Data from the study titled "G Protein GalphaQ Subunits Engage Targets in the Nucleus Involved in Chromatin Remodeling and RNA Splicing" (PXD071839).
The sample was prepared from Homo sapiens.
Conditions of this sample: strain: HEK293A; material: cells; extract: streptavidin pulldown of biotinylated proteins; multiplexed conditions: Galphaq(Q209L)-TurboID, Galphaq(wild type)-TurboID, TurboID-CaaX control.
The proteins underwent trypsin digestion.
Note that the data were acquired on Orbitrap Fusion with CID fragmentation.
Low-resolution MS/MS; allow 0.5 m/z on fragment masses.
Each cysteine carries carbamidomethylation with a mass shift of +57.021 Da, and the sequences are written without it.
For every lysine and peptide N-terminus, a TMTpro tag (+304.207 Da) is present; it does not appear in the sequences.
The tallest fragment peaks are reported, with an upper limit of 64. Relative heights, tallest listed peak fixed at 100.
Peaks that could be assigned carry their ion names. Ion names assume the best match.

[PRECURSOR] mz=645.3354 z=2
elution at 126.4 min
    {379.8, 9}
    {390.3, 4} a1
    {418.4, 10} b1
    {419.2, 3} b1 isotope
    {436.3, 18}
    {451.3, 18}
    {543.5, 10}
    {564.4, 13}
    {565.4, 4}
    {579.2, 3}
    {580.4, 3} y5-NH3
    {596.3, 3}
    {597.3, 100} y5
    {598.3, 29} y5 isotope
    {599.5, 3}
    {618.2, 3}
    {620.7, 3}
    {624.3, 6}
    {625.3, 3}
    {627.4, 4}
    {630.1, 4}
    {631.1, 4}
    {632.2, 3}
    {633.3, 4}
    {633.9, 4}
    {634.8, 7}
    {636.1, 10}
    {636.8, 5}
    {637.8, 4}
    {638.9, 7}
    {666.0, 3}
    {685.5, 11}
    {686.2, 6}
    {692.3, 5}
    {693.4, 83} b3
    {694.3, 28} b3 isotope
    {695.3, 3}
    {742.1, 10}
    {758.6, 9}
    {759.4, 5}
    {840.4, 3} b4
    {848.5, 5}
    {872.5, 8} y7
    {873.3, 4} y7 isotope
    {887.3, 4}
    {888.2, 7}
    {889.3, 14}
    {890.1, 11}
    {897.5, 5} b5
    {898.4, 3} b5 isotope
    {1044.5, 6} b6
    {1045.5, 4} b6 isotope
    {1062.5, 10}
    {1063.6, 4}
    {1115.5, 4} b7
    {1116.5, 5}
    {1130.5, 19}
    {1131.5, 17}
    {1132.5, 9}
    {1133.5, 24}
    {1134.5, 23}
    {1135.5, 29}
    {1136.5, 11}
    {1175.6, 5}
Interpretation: LCDFGFAR
Reliability: very strong
Modifications: only the fixed ones; Formula: C52[13C]7H89N13[15N]2O15S; Calculated mass: 1288.6559 Da; Share of listed intensity explained: 43%; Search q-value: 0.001; Order not shown by the fragments: C2-D3